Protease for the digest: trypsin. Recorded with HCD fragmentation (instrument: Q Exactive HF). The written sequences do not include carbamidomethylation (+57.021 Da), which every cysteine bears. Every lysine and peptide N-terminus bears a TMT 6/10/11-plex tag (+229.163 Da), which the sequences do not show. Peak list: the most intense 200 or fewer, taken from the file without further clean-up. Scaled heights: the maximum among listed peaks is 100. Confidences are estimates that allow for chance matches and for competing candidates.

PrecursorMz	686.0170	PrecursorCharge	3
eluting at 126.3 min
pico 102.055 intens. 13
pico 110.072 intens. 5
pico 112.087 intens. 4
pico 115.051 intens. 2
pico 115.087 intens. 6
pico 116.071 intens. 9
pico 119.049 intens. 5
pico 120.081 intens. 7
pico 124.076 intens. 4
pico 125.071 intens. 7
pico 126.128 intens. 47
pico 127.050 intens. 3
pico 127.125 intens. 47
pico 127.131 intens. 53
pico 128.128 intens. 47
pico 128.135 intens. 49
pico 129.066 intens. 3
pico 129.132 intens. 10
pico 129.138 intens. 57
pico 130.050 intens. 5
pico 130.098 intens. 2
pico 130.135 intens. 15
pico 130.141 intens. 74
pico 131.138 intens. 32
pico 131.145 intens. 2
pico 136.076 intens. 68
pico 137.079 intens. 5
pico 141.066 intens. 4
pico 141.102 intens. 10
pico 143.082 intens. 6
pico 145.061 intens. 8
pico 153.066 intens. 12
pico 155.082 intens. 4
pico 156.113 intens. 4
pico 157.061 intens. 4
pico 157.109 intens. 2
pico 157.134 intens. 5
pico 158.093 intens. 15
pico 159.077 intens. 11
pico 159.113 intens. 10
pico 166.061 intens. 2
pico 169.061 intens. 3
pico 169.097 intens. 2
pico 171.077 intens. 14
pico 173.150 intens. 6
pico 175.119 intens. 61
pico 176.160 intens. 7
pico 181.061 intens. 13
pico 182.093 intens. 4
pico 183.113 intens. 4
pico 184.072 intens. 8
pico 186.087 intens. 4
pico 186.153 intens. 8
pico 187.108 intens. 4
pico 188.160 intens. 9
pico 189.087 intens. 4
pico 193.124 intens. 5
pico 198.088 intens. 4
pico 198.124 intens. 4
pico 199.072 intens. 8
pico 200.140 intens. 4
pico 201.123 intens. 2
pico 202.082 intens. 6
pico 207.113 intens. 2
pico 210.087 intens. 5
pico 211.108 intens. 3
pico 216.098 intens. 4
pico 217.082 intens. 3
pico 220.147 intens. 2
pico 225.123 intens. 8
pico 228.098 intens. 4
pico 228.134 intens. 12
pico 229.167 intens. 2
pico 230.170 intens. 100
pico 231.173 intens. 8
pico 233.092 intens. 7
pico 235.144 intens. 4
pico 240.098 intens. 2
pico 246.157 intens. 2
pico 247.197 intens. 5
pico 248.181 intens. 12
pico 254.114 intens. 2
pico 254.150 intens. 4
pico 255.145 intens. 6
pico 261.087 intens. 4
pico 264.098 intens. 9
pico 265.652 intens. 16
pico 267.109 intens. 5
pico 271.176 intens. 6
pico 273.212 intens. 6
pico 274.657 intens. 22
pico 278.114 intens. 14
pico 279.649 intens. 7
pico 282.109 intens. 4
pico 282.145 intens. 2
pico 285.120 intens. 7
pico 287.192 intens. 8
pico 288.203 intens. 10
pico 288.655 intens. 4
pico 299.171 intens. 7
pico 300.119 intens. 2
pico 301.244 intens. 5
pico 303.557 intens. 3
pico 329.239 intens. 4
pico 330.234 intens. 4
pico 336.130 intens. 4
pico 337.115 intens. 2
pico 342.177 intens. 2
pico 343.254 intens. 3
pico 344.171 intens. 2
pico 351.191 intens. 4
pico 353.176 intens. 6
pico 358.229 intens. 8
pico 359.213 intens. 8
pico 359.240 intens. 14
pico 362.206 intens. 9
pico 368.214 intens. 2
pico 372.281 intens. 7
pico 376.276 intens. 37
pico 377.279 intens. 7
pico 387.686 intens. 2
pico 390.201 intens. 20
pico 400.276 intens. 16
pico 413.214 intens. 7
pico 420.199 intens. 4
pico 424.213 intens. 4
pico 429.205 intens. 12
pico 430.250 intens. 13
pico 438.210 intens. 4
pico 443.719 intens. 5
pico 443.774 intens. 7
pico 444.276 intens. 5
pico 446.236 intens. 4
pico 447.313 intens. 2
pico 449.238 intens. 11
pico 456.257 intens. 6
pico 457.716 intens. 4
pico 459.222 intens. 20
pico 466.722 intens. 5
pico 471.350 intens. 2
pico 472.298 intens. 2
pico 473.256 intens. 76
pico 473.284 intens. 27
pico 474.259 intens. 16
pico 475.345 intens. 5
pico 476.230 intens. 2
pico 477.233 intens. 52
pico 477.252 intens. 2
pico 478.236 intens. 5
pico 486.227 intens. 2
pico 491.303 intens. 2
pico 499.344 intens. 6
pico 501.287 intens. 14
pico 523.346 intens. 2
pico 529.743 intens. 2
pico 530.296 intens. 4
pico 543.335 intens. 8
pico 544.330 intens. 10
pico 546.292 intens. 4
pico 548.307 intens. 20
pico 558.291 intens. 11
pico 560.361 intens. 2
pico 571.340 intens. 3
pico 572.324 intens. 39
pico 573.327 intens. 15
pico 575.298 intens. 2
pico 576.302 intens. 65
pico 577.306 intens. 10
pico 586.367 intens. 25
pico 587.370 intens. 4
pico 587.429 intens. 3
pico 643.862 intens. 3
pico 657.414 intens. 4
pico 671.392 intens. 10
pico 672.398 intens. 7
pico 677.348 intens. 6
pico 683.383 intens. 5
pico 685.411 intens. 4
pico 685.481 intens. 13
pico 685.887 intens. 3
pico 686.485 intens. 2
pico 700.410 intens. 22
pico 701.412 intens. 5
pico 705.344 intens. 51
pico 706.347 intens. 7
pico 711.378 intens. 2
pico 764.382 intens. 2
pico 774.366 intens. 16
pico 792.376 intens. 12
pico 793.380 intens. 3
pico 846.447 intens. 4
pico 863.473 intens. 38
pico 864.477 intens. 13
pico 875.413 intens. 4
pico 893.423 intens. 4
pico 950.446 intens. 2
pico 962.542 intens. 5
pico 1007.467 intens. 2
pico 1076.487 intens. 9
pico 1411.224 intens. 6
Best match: CSVESTGGSVYNLNAIR
Confidence: almost certain, 99%
Could also be: none in contention
Modified residues: only the fixed ones
Chemical formula: C83[13C]4H143N24[15N]O30S
Calculated monoisotopic mass: 2055.0258 Da
Mass error: +1.6 ppm
Explained intensity: 63%
Backbone bonds with an ion: 16 of 16
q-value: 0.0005
Observed mass: 2055.029 Da
Stretches of unproven order: none
Labelled peaks:
ion	m/z
y1+	175.12
y2+	288.20
y3+	359.24
y4+	473.28
y5+	586.37
y6+	700.41
y7+	863.47
y8+	962.54
b1+	390.20
b2+	477.23
b3+	576.30
b4+	705.34
b5+	792.38
b6+	893.42
b7+	950.45
b8+	1007.47
y1-H2O+	157.11
y1-NH3+	158.09
y2-NH3+	271.18
y4-NH3+	456.26
y6-NH3+	683.38
y7-NH3+	846.45
b2-H2O+	459.22
b3-H2O+	558.29
b5-H2O+	774.37
b6-H2O+	875.41
b9-H2O+	1076.49
a1+	362.21
a2+	449.24
a3+	548.31
a4+	677.35
a5+	764.38
GG internal	115.05
GS-H2O internal	127.05
TG-H2O internal	141.07
GS internal	145.06
TG internal	159.08
SV-CO internal	159.11
SV-H2O internal	169.10
ST-H2O internal	171.08
GGS-H2O internal	184.07
NA internal	186.09
SV internal	187.11
ST internal	189.09
TGG-H2O internal	198.09
ES-H2O internal	199.07
NL-CO internal	200.14
GGS internal	202.08
TGG internal	216.10
ES internal	217.08
NL internal	228.13
YN internal	278.11
LNA internal	299.17
NLN internal	342.18
NLNA internal	413.21
E immonium	102.06
R-NH3 immonium	112.09
Y immonium	136.08
whole tag	230.17
tag reporter	126.13
tag reporter	127.13
tag reporter	127.13
tag reporter	128.13
tag reporter	128.14
tag reporter	129.13
tag reporter	129.14
tag reporter	130.14
tag reporter	130.14
tag reporter	131.14
tag reporter	131.15
Y immonium M+1	137.08
whole tag M+1	231.17
b2+ M+1	478.24
b3+ M+1	577.31
y5+ M+1	587.37
y6+ M+1	701.41
b4+ M+1	706.35
b5+ M+1	793.38
y7+ M+1	864.48